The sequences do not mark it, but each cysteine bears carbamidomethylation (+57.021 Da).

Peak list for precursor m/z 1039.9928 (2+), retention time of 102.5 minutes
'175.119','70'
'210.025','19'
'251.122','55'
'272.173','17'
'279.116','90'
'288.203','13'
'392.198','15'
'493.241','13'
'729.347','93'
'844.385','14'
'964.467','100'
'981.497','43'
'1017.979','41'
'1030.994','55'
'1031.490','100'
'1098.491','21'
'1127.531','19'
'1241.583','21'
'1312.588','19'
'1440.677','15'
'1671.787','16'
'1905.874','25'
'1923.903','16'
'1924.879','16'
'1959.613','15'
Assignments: y(1) (175.119); y(8) (981.497); y(13)²⁺ (729.347); y(15)²⁺ (844.385); b(2) (279.116); b(3) (392.198); b(4) (493.241); b(10) (1098.491); y(8)-NH3 (964.467); y(9)-NH3 (1127.531); y(10)-NH3 (1241.583); y(11)-NH3 (1312.588); y(13)-NH3 (1440.677); a(2) (251.122); prec-H2O²⁺ (1030.994); prec-NH3²⁺ (1031.490)
Rank 1: MFITEGAANYPSMTAYRR
Assignment confidence: probable, 90%
Calculated monoisotopic mass: 2077.9714 Da
Precursor error: -0.2 ppm
Intensity explained: 81%
Species: Pseudomonas aeruginosa
Observed mass: 2077.971 Da

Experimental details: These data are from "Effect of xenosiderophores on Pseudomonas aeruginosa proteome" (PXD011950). The biological material was derived from Pseudomonas aeruginosa PAO1. Cells lysed by sonication; protein precipitated with ammonium acetate in methanol, reduced, alkylated and digested with trypsin; nanoLC-MS/MS on an EASY-nLC 1000 with a Q Exactive Plus, label-free shotgun proteomics. Proteolysis: trypsin.